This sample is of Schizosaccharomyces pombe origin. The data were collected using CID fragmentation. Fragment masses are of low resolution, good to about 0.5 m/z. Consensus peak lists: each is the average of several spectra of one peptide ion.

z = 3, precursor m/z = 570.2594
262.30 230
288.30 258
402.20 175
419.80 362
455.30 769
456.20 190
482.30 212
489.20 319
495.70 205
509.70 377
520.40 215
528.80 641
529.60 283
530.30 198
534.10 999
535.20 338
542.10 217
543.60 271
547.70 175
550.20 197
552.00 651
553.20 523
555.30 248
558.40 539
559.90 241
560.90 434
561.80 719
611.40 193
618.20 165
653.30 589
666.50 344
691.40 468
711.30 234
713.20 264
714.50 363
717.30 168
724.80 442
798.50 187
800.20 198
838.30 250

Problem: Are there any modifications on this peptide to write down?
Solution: Yes. Present: oxidation on M8.

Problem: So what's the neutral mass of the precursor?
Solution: The neutral mass is 1707.756 Da, from (m/z − 1.00728) × 3.

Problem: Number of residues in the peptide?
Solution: 14 residues long.

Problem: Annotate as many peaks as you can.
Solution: y2 288.30; y3 402.20; y4 489.20; y6 691.40; y7 838.30; y7++ 419.80; y8++ 455.30; y9++ 528.80; y12++ 724.80; b2 262.30; b5 653.30; b6 800.20; b8++ 509.70; b12++ 711.30

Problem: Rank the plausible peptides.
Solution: NFDYIFAM[Oxidation]DSSNLR
Posterior probability: 99%
Lower-ranked matches: none in contention

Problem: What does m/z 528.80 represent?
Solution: The annotation at m/z 528.80 is y9++, which stands for the last 9 residues (FAMDSSNLR), charge 2+.

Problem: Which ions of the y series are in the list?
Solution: y2, y3, y4, y6, y7, y8, y9 and y12.

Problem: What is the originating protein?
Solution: Low molecular weight phosphotyrosine protein phosphatase (stp1, P41893), residues 84 to 97.

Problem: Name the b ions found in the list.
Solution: b2, b5, b6, b8 and b12.